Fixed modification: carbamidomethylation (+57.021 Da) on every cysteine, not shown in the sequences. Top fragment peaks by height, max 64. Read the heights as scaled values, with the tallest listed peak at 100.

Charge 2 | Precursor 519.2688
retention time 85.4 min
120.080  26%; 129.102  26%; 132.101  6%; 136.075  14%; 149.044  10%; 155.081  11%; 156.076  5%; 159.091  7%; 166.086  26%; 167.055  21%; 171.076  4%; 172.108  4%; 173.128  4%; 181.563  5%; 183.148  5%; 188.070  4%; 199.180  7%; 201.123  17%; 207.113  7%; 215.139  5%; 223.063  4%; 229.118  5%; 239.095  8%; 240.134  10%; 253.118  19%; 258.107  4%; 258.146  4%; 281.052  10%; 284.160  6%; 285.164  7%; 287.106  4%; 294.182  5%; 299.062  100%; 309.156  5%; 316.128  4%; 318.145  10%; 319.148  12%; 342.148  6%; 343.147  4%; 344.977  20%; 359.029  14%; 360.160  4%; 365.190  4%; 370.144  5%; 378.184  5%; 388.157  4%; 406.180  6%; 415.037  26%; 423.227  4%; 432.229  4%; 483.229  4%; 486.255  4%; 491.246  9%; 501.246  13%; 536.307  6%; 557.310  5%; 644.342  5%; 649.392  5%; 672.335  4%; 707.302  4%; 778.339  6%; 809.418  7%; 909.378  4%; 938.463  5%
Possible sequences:
1. VEKEWLSF (about even, 60%)
2. VEKEWISF (less likely, 35%)
Peak assignments for the leading candidate:
  120.080 Imm-F
  159.091 Imm-W
  166.086 y1
  201.123 a2
  229.118 b2
  253.118 y2
  486.255 b4
  644.342 a5
  672.335 b5
  809.418 y6
  938.463 y7

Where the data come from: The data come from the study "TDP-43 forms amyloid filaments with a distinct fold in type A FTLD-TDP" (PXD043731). Sample origin: Homo sapiens. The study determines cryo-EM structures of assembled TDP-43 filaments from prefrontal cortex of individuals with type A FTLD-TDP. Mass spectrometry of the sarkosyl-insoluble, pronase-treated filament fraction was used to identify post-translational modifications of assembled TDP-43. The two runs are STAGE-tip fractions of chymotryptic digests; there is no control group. Proteins were subjected to digestion with chymotrypsin. For these measurements the instrument was Orbitrap Eclipse and fragmentation was done by HCD.